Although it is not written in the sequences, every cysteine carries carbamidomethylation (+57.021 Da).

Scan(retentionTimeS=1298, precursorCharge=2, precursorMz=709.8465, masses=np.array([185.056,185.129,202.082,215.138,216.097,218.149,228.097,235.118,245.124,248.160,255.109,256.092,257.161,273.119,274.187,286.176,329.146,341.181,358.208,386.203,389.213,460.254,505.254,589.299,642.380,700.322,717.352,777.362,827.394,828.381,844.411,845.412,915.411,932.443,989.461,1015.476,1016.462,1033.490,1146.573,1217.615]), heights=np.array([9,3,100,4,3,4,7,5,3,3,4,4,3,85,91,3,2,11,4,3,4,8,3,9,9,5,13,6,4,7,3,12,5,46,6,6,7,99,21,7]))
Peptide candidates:
1. SNAITSQQEADVR - 99%
PTMs: none; Mass error: -0.9 ppm; Share of listed intensity explained: 91%; Cleavages seen: 10 of 12; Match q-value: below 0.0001; Source protein: Orotidine 5'-phosphate decarboxylase (LMXM_16_0550, E9AQL3); Residues: 434-446; Protein's organism: Leishmania mexicana; Measured neutral mass: 1417.678 Da; Residues the ladder does not order: S1-N2, V12-R13
Marked peaks: 274.187: y2; 389.213: y3; 460.254: y4; 589.299: y5; 717.352: y6; 845.412: y7; 932.443: y8; 1033.490: y9; 1146.573: y10; 1217.615: y11; 202.082: b2; 273.119: b3; 386.203: b4; 257.161: y2-17; 700.322: y6-17; 827.394: y7-18; 828.381: y7-17; 915.411: y8-17; 1015.476: y9-18; 1016.462: y9-17; 185.056: b2-17; 255.109: b3-18; 256.092: b3-17; 245.124: a3; 358.208: a4; 185.129: int AI; 215.138: int IT; 216.097: int SQ; 286.176: int AIT; 329.146: int QEA

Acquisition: The biological material was derived from Leishmania mexicana MHOM/GT/2001/U1103. The sample: strain: MHOM/GT/2001/U1103 Cas9 T7; material: flagellar skeletons (axonemes) of promastigotes; genotype: parental (Cas9 T7); extract: detergent- and salt-insoluble flagellar skeleton fraction. The protein sample was treated with trypsin for digestion. Which instrument and fragmentation? Q Exactive and HCD.